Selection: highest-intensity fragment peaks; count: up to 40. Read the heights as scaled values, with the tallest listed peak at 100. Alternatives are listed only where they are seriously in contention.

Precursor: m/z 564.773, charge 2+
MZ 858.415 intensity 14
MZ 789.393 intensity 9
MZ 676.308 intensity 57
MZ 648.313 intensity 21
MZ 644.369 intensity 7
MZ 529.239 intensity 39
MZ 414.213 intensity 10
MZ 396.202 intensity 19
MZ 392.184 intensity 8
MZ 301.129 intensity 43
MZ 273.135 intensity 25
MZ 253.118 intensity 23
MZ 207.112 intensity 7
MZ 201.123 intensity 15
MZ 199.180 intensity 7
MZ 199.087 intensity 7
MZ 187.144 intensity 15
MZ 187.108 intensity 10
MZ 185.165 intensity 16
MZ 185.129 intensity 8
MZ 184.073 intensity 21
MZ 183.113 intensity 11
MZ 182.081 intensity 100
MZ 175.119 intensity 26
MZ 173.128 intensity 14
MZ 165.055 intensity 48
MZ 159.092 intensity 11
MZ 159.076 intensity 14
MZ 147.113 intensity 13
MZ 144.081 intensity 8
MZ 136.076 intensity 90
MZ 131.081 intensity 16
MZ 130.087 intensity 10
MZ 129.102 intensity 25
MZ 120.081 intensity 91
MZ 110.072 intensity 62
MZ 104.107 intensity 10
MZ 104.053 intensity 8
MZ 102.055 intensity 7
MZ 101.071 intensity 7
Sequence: HYLDFLSAY (high, 99%)
Modifications: none
Chemical formula: C55H73N11O15
Calculated mass: 1127.5288 Da
Intensity explained: 71%
Cleavages seen: 7 of 8
Source protein: Ornithine aminotransferase (ota, U9W8E1)
Residues: 69-77
Taxon: Neurospora crassa
Measured neutral mass: 1127.531 Da
Fragment assignments:
182.081	y1
120.081	immonium F
136.076	immonium Y
110.072	immonium H
676.308	b5
301.129	b2
529.239	b4
273.135	a2
253.118	y2
648.313	a5
396.202	b3-H2O
131.081	int SA-CO
201.123	int LS
858.415	b7-H2O
173.128	int LS-CO
159.076	int SA
183.113	int LS-H2O
414.213	b3
789.393	b6
392.184	int YLD

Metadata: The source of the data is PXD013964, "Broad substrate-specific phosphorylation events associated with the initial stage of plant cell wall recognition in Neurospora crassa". The sample was sourced from Neurospora crassa. Experimental condition: strain: FGSC 2489; genotype: wild type; medium: Vogel's salts, pre-grown on 2% sucrose; treatment: glucomannodextrins; dose: 2 mM; time: 2 minute. Digestion of the proteins employed trypsin. Measurements were performed with Q Exactive as the instrument.